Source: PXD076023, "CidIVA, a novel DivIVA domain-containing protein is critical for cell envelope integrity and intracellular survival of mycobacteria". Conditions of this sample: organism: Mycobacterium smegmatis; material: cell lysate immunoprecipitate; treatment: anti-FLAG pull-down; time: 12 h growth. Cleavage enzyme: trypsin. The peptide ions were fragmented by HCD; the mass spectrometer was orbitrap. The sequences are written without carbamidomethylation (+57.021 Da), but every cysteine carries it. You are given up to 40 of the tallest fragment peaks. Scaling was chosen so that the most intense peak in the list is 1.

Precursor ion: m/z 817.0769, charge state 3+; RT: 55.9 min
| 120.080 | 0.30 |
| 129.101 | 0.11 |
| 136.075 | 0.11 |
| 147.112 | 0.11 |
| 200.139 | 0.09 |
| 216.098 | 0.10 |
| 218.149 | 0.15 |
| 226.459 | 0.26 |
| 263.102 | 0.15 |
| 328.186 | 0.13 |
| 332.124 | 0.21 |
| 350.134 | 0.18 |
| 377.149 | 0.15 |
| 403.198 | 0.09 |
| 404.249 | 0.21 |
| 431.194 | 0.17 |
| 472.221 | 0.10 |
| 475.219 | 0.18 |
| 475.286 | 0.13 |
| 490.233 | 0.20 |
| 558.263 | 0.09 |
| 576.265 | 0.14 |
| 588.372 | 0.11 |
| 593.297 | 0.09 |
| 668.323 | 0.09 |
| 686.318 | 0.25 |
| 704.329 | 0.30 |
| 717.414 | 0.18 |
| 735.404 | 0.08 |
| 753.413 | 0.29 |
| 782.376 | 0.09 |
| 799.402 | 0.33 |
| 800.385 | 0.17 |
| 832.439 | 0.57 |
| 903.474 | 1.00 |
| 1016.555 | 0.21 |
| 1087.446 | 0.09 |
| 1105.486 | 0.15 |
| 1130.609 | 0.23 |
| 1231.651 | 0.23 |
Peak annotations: 147.112 (y1 +K) | 218.149 (y2 +A) | 404.249 (y4 +SV) | 475.286 (y5 +A) | 588.372 (y6 +L) | 717.414 (y7 +E) | 832.439 (y8 +D) | 903.474 (y9 +A) | 1016.555 (y10 +L) | 1130.609 (y11 +N) | 1231.651 (y12 +T) | 263.102 (b2 +FD) | 350.134 (b3 +S) | 1105.486 (b12) | 129.101 (y1-H2O) | 200.139 (y2-H2O) | 332.124 (b3-H2O) | 431.194 (b4-H2O) | 216.098 (internal-TN) | 120.080 (imm F)
Assignment: FDSVAGGLDADGLTNLADELASVAK
Estimated probability: 99%
Runners-up: none
PTMs: none
Formula: C105H169N27O40
Backbone bonds with an ion: 14 of 24
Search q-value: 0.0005
Precursor neutral mass: 2448.209 Da
Residues whose order the peaks leave open: F1-D2, V4-G12, S22-V23